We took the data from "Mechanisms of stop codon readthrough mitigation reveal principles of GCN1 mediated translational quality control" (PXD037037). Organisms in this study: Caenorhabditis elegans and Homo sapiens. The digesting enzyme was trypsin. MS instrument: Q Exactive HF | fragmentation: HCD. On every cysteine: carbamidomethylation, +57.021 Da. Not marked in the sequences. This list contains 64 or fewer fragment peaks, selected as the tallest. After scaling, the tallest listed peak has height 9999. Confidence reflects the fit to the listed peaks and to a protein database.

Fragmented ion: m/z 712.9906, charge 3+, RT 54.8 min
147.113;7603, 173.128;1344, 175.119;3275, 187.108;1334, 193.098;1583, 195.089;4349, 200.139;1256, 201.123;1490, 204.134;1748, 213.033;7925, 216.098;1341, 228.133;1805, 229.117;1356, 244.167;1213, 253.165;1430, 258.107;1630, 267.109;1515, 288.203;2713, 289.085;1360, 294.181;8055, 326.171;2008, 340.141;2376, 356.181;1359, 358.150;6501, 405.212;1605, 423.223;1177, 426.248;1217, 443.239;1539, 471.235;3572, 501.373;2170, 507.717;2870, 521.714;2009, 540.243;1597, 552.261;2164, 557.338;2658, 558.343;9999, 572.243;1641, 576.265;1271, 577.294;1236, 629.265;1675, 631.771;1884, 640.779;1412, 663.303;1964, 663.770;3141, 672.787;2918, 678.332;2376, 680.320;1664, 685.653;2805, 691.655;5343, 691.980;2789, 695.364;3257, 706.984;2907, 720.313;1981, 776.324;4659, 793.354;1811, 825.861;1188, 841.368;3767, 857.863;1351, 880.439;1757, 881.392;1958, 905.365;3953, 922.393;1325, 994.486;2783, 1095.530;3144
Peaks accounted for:
147.113 y1
294.181 y2
423.223 y3
552.261 y4
680.320 y5
880.439 y7
994.486 y8
1095.530 y9
776.324 b6
905.365 b7
521.714 b8++
572.243 b9++
629.265 b10++
672.787 b11++
793.354 b13++
857.863 b14++
922.393 b15++
405.212 y3-H2O
663.303 y5-NH3
253.165 b2-NH3
841.368 b7-CH4SO
663.770 b11-H2O++
720.313 b12-H2O++
691.655 parent-CH4SO+++
706.984 parent-H2O+++
Sequence: LRDEM[Oxidation]DEHTNSIQEEFK (99%)
Chemical formula: C88H137N25O35S
Calculated monoisotopic mass: 2135.9430 Da
Share of listed intensity explained: 43%
Observed mass: 2135.950 Da
Stretches of unproven order: L1-D6